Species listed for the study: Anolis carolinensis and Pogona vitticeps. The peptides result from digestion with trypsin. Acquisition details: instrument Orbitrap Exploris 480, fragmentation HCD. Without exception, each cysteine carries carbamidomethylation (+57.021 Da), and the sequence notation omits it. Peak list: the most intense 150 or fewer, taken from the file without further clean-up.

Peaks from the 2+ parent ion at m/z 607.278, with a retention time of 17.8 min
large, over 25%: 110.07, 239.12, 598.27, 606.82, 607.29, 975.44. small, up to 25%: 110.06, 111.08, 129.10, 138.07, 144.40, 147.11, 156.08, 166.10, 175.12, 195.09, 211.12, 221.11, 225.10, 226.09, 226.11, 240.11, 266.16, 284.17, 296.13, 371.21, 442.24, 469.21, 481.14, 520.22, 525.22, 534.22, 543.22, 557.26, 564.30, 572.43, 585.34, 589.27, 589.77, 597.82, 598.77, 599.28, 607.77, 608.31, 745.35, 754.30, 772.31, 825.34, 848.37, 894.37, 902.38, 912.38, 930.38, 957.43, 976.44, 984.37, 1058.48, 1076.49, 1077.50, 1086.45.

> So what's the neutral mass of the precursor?
Applying (m/z − 1.00728) × 2 yields 1212.541 Da.

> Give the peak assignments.
147.11 y1, 284.17 y2, 371.21 y3, 442.24 y4, 557.26 y5, 745.35 y7, 975.44 y9, 1076.49 y10, 239.12 b2, 469.21 b4, 772.31 b7, 930.38 b9, 534.22 b10^2, 129.10 y1-H2O, 266.16 y2-H2O, 957.43 y9-H2O, 1058.48 y10-H2O, 221.11 b2-H2O, 754.30 b7-H2O, 825.34 b8-H2O, 912.38 b9-H2O, 525.22 b10-H2O^2, 211.12 a2, 902.38 a9, 598.27 precursor-H2O^2, 225.10 int. SH, 110.07 immonium H, 111.08 immonium H+i, 598.77 precursor-H2O^2+i, 599.28 precursor-H2O^2+2i, 976.44 y9+i, 1077.50 y10+i

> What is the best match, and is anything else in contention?
#1 HTTESTDASHK	almost certain

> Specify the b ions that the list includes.
b2, b4, b7, b9 and b10.